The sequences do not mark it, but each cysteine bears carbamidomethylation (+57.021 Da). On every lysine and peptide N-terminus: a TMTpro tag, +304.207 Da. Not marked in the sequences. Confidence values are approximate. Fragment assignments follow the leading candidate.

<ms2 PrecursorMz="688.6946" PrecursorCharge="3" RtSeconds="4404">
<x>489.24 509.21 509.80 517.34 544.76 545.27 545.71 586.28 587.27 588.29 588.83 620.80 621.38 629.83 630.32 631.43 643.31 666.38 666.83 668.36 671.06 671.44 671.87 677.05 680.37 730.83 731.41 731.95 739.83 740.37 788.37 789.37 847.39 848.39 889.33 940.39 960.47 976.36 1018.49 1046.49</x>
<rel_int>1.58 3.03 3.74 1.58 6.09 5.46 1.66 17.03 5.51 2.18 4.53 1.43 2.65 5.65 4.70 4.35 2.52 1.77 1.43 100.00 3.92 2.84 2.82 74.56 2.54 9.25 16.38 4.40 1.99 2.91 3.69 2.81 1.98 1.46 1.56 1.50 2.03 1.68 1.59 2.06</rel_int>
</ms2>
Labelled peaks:
586.28  y6
730.83  y15^2+
587.27  y6 13C
643.31  b4-H2O
960.47  b6
Peptide matches:
* LADGWLGASTTTPGGAER	high, 90%
Molecular formula: C83[13C]7H143N23[15N]2O30 | Calculated mass: 2063.0608 Da | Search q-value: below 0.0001 | Precursor neutral mass: 2063.062 Da | Order taken from the database: L1-D3, G4-L6, G7-T12, P13-R18

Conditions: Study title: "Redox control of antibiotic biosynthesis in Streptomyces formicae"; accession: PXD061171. Organism(s): Streptomyces formicae. Sample details: material: whole-cell biomass; medium: SFM agar; time: 5 days growth. Peptides were generated by digestion with trypsin. Setup: Orbitrap Eclipse, CID. The fragment scans are low resolution (about ±0.5 m/z).